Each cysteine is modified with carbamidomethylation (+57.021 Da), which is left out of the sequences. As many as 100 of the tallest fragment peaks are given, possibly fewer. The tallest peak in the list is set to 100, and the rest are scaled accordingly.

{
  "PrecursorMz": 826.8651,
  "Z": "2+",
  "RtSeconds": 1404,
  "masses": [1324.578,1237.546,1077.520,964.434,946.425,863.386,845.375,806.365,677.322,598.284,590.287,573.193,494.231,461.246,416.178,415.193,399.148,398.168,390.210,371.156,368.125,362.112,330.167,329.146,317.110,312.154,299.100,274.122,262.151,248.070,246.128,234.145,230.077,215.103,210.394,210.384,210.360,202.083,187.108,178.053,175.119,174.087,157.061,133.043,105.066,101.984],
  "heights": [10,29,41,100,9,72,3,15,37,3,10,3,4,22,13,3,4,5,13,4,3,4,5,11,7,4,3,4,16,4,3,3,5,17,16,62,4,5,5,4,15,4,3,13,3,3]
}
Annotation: imm. C(cam) at 133.04, internal NS-CO at 174.09, y(1) at 175.12, a(2) at 187.11, internal NS at 202.08, b(2) at 215.10, internal DN at 230.08, internal CL-CO at 246.13, internal SC at 248.07, y(2) at 262.15, internal CL at 274.12, internal DNS-H2O at 299.10, internal DNS at 317.11, b(3) at 329.15, internal NSC at 362.11, y(3) at 390.21, b(4)-H2O at 398.17, b(4)-NH3 at 399.15, b(4) at 416.18, y(4) at 461.25, y(5) at 590.29, y(6) at 677.32, y(7) at 806.37, y(8)-H2O at 845.38, y(8) at 863.39, y(9)-H2O at 946.43, y(9) at 964.43, y(10) at 1077.52, y(11) at 1237.55, y(12) at 1324.58
Candidate: VDNSCLTGESEAQSR, probability 99%
Chemical formula: C63H105N21O29S | Theoretical neutral mass: 1651.7108 Da | Matched intensity: 80% | Cleavages seen: 13 of 14 | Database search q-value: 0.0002 | Precursor neutral mass: 1651.716 Da | Stretches of unproven order: V1-D2

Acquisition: Source organism: Macrostomum lignano. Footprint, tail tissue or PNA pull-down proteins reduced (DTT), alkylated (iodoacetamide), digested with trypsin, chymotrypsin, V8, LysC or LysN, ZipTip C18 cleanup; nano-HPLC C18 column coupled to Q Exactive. Sample details: strain: DV1; material: tail tissue; extract: deglycosylated. The protease here was trypsin. MS2 spectra: HCD, acquired on Q Exactive.